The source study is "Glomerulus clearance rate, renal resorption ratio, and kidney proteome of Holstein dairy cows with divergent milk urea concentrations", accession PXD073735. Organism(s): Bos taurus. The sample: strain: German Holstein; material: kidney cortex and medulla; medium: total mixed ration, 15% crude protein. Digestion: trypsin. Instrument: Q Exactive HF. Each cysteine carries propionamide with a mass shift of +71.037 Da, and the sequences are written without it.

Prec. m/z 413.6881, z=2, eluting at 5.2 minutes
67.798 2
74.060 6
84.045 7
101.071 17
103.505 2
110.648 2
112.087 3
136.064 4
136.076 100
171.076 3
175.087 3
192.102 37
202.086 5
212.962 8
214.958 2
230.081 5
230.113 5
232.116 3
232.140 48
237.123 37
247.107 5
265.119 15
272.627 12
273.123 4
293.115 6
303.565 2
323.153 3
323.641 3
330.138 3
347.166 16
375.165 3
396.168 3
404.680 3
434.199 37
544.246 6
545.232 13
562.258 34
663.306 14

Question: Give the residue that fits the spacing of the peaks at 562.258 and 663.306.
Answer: Spacing 101.048 -> threonine (T), residue mass 101.048.

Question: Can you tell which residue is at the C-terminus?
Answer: Arginine, i.e. R.

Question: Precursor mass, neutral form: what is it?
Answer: 825.362 Da, calculated as (m/z − 1.00728) × 2.

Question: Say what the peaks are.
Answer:
232.140	y2
347.166	y3
434.199	y4
562.258	y5
663.306	y6
265.119	b2
330.138	y3-NH3
544.246	y5-H2O
545.232	y5-NH3
272.627	y5-H2O++
323.153	y6-H2O++
323.641	y6-NH3++
247.107	b2-H2O
375.165	b3-H2O
237.123	a2
404.680	prec-H2O++
230.113	internal TQ
74.060	imm. T
84.045	imm. Q-NH3
101.071	imm. Q
112.087	imm. R-NH3
136.076	imm. Y

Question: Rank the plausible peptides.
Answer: YTQSN[+0.9840]GR
Assignment confidence: 99%

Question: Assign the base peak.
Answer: m/z 136.076 is imm. Y: the immonium ion of tyrosine.

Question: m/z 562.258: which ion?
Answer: You are looking at y5 at m/z 562.258, which corresponds to the last 5 residues (QSNGR), charge 1+.